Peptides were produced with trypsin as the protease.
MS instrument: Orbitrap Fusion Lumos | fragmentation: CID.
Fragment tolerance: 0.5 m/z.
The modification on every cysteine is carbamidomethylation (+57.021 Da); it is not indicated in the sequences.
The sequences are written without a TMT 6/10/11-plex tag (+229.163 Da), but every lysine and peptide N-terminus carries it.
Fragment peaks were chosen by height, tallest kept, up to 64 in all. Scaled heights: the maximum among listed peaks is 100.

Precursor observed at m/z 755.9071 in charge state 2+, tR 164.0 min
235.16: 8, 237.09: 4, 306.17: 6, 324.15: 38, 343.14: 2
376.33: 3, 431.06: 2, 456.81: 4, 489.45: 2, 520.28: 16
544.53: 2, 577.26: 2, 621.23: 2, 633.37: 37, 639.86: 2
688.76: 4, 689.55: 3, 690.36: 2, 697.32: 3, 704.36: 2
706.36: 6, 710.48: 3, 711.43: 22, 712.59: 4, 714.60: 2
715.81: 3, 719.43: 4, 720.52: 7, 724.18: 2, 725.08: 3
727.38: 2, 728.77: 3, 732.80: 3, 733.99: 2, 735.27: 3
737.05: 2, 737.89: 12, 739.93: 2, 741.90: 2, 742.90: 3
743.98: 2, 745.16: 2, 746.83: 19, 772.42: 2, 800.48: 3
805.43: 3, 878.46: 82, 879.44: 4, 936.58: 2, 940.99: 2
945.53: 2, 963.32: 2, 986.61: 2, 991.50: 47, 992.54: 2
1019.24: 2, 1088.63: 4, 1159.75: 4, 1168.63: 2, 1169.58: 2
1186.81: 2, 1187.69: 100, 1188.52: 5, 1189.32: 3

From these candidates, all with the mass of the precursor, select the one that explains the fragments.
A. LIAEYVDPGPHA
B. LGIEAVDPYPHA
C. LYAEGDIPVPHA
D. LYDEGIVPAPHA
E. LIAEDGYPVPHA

It's C: LYAEGDIPVPHA. Count the b and y ions that match: 6 for A, 5 for B, 13 for C, 8 for D and 10 for E.

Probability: 0.99
What each peak is: 306.17: y3-H2O, 324.15: y3, 343.14: b1, 520.28: y5, 577.26: b3, 633.37: y6, 706.36: b4, 711.43: b11++, 746.83: prec-H2O++, 805.43: y8, 878.46: b6, 879.44: b6 M+1, 991.50: b7, 992.54: b7 M+1, 1088.63: b8, 1168.63: y11, 1187.69: b9, 1188.52: b9 M+1